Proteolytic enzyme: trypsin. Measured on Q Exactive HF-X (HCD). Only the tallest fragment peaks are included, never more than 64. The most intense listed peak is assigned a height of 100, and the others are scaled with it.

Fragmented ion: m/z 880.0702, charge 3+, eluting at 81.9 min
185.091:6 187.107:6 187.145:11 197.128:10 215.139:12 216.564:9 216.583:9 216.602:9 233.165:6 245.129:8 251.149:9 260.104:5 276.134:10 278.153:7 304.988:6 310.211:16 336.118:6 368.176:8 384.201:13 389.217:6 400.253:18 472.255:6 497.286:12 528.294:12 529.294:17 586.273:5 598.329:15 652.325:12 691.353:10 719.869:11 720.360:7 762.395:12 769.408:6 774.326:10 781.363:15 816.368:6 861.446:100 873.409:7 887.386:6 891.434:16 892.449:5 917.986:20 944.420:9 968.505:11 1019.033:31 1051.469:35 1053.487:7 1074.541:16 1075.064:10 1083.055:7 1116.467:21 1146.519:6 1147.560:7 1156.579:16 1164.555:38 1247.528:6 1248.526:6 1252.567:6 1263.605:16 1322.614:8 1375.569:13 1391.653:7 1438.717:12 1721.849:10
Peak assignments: y2 at 278.153, y4 at 528.294, y5 at 691.353, y6 at 762.395, y7 at 891.434, y8 at 1051.469, y9 at 1164.555, y10 at 1263.605, y11 at 1391.653, b3 at 368.176, b6 at 652.325, b7 at 781.363, b8 at 944.420, b10 at 1116.467, b11 at 1247.528, b12 at 1375.569, YGD internal at 336.118, MQVI internal at 472.255, b11 13C at 1248.526
Likeliest peptide: MVHNGIEYGDMQVIC[Carbamidomethyl]EAYHLMK
Conf.: very strong, 99%
Modified residues: carbamidomethylation on C15
Chemical formula: C114H176N30O34S4
Calculated monoisotopic mass: 2637.1848 Da
Share of listed intensity explained: 32%
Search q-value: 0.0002
Measured neutral mass: 2637.189 Da
Order taken from the database: M1-H3, N4-I6, G9-D10, H19-L20, M21-K22